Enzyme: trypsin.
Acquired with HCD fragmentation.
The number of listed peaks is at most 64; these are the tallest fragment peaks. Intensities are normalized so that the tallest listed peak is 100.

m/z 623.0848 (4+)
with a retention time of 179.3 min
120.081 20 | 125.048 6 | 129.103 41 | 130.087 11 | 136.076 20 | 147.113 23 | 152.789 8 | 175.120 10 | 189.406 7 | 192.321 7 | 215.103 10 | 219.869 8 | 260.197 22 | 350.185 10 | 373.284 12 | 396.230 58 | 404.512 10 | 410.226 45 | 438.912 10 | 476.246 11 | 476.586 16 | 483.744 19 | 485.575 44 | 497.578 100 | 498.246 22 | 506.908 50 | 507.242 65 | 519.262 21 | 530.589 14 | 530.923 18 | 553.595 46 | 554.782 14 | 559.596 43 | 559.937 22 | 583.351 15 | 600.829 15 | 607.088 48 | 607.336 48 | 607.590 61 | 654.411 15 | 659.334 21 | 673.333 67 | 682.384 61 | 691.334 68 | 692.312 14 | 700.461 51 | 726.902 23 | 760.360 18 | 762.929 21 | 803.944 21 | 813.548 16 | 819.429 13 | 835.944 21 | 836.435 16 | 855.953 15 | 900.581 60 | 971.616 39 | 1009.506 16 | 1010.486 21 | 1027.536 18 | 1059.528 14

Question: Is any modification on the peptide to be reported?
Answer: Yes (oxidation on M8).

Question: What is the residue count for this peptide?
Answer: 23 residues.

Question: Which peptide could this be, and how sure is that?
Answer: VDRTPLHM(+15.99)AASEGHASIVEVLLK [confident, 99%]

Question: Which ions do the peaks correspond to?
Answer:
129.103 → y1-H2O
130.087 → y1-NH3
147.113 → y1
215.103 → b2
260.197 → y2
373.284 → y3
410.226 → b7^2+
483.744 → b8^2+
506.908 → b14^3+
507.242 → b14^3+ isotope
519.262 → b9^2+
530.589 → b15^3+
530.923 → b15^3+ isotope
554.782 → b10^2+
559.596 → b16^3+
583.351 → y11^2+
607.088 → prec-CH4SO^4+
607.336 → prec-CH4SO^4+ isotope
607.590 → prec-CH4SO^4+ 2nd isotope
673.333 → b19^3+
682.384 → b6
691.334 → b13^2+
700.461 → y6
726.902 → y14^2+
803.944 → y16-CH4SO^2+
813.548 → y7
835.944 → y16^2+
900.581 → y8
971.616 → y9
1009.506 → b19^2+